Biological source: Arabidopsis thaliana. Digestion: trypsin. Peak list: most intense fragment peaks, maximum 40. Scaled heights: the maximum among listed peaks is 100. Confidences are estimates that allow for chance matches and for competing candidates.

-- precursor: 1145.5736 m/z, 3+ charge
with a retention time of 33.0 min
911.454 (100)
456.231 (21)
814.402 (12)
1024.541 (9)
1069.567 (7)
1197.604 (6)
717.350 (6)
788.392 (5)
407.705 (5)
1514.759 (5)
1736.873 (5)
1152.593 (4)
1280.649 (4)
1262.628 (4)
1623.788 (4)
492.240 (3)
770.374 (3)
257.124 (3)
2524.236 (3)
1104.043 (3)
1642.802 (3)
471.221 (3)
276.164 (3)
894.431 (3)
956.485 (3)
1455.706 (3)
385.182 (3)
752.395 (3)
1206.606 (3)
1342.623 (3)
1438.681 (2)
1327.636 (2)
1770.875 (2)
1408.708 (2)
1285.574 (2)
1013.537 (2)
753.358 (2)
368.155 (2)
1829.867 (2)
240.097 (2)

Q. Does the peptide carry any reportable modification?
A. No modification to report.

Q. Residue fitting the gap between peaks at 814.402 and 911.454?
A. The step is 97.052; proline (P) has residue mass 97.053 and matches it.

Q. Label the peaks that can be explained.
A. y2 +TR 276.164, y4 +SE 492.240, y6 +PQ 717.350, y7 +P 814.402, y7++ 407.705, y8 +P 911.454, y8++ 456.231, y9 +L 1024.541, y10 +Q 1152.593, y11 +Q 1280.649, y12 +Q 1408.708, b8 788.392, b10 +PA 956.485, b11 +I 1069.567, b12 +Q 1197.604, b15 +SMV 1514.759, b16 +Q 1642.802, b17 +Q 1770.875, b23 2524.236, y8-NH3 894.431, y11-H2O 1262.628, y29-H2O++ 1623.788, b8-H2O 770.374, QQ internal 257.124, QQQ internal 385.182, PGTTN internal 471.221

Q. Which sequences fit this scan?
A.
  LGFPGTTNPAIQSMVQQQQQQQLPPPQSETR (99%)